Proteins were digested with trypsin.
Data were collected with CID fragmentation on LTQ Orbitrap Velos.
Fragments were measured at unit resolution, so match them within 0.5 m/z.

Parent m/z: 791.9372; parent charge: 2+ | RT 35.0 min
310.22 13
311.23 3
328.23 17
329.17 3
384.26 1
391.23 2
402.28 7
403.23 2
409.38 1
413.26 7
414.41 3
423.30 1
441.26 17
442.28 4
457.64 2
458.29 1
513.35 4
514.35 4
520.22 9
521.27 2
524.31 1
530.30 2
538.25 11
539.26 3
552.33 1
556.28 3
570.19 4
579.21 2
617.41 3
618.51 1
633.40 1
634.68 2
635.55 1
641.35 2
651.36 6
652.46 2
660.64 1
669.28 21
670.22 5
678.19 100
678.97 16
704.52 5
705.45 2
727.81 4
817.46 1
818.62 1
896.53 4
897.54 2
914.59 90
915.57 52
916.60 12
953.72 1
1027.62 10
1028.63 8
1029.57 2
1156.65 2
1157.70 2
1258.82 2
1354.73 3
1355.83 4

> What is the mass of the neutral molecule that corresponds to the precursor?
1581.860 Da, obtained as 2 × (m/z − 1.00728).

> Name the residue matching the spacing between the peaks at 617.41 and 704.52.
The distance between the peaks is 87.11, which fits the residue mass of serine (S), 87.03.

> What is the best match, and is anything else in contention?
1. EVPTEIPLSSKPSAK	0.99

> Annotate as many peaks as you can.
402.28 y4; 617.41 y6; 704.52 y7; 914.59 y9; 1027.62 y10; 514.35 y10 2+; 1156.65 y11; 1354.73 y13; 678.19 y13 2+; 556.28 b5; 669.28 b6; 513.35 y5-NH3; 896.53 y9-H2O; 538.25 b5-H2O; 651.36 b6-H2O; 641.35 a6; 403.23 y4 M+1; 618.51 y6 M+1; 652.46 b6-H2O M+1; 670.22 b6 M+1; 705.45 y7 M+1; 915.57 y9 M+1; 1028.63 y10 M+1; 1157.70 y11 M+1

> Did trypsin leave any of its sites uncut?
No missed cleavages.

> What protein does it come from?
Rho guanine nucleotide exchange factor 7 isoform e (A0A480W894), residues 865 to 879 (other genes whose proteins hold it: 5).